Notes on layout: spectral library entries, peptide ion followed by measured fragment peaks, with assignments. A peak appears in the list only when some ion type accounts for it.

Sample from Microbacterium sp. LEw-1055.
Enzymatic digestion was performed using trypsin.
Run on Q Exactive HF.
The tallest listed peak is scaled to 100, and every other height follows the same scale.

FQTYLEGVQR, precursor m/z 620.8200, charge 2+
```
86.10(6) imm. L/I
120.08(100) imm. F
136.08(6) imm. Y
158.09(2) y1-NH3
175.12(10) y1
237.12(2) internal TY-CO
259.11(10) b2-NH3
265.12(2) internal TY
276.13(15) b2
286.15(5) y2-NH3
377.18(2) b3
459.27(14) y4
588.31(9) y5
701.39(11) y6
864.45(11) y7
965.50(20) y8
```
Match probability: 0.99